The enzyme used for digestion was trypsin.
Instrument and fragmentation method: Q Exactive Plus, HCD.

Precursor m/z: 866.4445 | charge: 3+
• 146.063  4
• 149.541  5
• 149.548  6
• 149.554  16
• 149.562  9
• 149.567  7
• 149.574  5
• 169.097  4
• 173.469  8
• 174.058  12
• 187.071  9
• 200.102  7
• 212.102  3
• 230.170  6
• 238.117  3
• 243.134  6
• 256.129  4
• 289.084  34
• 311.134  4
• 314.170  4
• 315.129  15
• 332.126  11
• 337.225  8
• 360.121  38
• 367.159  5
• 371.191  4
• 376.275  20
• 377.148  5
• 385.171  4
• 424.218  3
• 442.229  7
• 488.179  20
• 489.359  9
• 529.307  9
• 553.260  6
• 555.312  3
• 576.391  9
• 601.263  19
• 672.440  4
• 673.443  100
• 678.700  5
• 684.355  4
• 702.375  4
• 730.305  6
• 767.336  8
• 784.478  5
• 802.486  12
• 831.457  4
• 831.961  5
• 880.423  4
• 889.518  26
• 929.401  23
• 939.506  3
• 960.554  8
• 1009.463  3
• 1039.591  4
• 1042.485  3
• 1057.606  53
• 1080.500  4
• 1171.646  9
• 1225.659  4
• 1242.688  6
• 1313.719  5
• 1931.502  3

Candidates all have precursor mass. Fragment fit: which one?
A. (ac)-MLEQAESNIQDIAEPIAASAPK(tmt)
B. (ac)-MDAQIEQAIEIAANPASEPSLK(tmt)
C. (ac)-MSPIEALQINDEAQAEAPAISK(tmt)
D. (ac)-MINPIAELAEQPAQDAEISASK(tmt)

B.

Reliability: confident, 99%
Peak assignments: {"376.28": "y1", "489.36": "y2", "576.39": "y3", "673.44": "y4", "337.23": "y4^2", "802.49": "y5", "889.52": "y6", "960.55": "y7", "1057.61": "y8", "529.31": "y8^2", "1171.65": "y9", "1242.69": "y10", "1313.72": "y11", "174.06": "b1", "289.08": "b2", "360.12": "b3", "488.18": "b4", "601.26": "b5", "730.31": "b6", "929.40": "b8", "1042.49": "b9", "784.48": "y5-18", "1039.59": "y8-18", "1225.66": "y10-17", "146.06": "a1", "332.13": "a3", "169.10": "int(PA)", "187.07": "int(DA)", "200.10": "int(AQ)", "212.10": "int(NP)", "238.12": "int(PAS-18)", "243.13": "int(IE)", "256.13": "int(PAS)", "314.17": "int(AIE)", "315.13": "int(DAQ)", "371.19": "int(QIE)", "385.17": "int(PASE)", "442.23": "int(AQIE)", "230.17": "cleaved tag"}